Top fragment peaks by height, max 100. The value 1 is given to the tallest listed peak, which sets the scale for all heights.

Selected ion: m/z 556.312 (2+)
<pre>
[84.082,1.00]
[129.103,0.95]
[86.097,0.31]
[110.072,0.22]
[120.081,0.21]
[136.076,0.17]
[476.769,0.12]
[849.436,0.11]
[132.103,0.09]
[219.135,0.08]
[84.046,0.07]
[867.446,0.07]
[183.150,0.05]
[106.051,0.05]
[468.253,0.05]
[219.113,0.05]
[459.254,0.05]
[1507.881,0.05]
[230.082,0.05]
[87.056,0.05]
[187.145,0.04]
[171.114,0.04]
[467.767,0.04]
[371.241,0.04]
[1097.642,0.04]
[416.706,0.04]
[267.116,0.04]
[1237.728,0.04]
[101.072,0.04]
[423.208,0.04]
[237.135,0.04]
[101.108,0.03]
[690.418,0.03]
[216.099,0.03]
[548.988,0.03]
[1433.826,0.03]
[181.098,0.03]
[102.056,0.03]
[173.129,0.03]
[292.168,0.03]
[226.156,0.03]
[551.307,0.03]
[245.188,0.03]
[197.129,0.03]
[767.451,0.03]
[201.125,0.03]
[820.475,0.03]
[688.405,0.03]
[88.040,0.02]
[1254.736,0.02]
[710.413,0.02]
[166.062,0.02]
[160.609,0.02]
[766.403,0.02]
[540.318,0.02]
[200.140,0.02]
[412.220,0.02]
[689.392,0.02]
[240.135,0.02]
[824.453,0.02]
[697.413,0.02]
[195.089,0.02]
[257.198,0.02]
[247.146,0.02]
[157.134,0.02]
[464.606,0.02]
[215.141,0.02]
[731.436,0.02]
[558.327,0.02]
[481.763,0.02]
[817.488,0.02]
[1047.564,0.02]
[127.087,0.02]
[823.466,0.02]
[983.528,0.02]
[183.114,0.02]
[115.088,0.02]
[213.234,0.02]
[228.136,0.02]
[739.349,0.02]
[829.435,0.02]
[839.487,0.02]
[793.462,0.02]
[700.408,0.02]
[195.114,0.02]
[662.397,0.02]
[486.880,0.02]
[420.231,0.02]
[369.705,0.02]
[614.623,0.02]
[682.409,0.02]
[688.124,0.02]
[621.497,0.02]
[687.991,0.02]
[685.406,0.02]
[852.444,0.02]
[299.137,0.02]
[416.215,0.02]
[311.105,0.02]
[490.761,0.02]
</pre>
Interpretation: KYMKSQTIL (almost certain)
Elemental formula: C50H86N12O14S | Calculated monoisotopic mass: 1110.6107 Da | Intensity explained: 37% | Cleavages seen: 7 of 8 | Protein match: Histone acetyltransferase KAT7 (KAT7, O95251) | Protein's organism: Homo sapiens | Observed mass: 1110.609 Da
Fragment assignments:
immonium Q-NH3	84.046
immonium K-NH3	84.082
immonium L/I	86.097
immonium Q	101.072
a1	101.108
y1	132.103
immonium Y	136.076
y2	245.188
b2	292.168
b3	423.208
b8-H2O²⁺	481.763
b8²⁺	490.761
b4	551.307
b6	766.403
y7	820.475
b7-H2O	849.436
b7	867.446
y8	983.528

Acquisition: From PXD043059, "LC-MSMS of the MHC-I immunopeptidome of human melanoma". The sample was sourced from Homo sapiens. Conditions of this sample: extract: MHC class I immunoprecipitated peptides. No protease was used to prepare these peptides. Note that the instrument was orbitrap.